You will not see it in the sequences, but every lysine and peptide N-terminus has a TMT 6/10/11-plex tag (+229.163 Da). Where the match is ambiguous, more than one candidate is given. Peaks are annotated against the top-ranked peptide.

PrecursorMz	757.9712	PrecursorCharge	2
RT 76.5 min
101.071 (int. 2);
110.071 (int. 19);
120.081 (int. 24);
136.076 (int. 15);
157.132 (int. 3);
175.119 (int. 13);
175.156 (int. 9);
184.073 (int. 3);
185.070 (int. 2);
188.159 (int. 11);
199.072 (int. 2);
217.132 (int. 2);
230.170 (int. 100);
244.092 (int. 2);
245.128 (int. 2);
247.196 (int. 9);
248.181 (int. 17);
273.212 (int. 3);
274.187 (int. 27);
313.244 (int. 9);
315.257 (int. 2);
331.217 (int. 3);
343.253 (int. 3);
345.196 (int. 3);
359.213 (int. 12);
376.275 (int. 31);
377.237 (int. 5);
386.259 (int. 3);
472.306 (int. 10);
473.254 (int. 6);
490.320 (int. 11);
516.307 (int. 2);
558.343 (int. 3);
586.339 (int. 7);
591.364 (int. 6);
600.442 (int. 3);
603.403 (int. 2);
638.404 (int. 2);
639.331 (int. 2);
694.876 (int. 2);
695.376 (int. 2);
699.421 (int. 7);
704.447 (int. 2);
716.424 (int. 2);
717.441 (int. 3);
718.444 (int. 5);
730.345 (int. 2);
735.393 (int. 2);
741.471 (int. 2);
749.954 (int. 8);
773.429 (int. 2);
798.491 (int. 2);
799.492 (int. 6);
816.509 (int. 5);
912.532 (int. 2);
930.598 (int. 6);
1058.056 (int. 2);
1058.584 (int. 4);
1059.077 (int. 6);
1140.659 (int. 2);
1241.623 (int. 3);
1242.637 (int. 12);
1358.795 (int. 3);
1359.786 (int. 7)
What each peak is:
376.275,y(1) +K
490.320,y(2) +N
603.403,y(3) +I
717.441,y(4) +N
816.509,y(5) +V
359.213,b(1) +E
473.254,b(2) +N
586.339,b(3) +I
699.421,b(4) +I
798.491,b(5) +V
912.532,b(6) +N
472.306,y(2)-H2O
799.492,y(5)-NH3
331.217,a(1)
558.343,a(3)
230.170,whole tag
Candidates:
1) ENIIVNINK [confident]
Mods: only the fixed ones; Precursor error: +3.0 ppm; Explained intensity: 43%; Cleavages seen: 8 of 8; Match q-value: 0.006; From protein: Uncharacterized protein (PF3D7_1451200, Q8IKW4); Protein's organism: Plasmodium falciparum

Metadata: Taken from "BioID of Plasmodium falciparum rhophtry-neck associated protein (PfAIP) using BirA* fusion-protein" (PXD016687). Taxonomy: Plasmodium falciparum. Schizont-stage infected erythrocytes purified, lysed; streptavidin pull-down of biotinylated proteins, on-bead trypsin digestion, TMT6plex labelling and pooling; nanoLC C18 (HSS T3), Q Exactive Plus, positive DDA. The sample: material: schizont-infected erythrocytes; genotype: PfAIP-2xFKBP-GFP with mCherry-FRB-BirA* ligase; extract: streptavidin enrichment of biotinylated proteins; method: TMT labelling, nanoLC-MS/MS Q Exactive Plus, positive DDA; mixed samples: rapalog-treated and untreated. Cleaved with trypsin.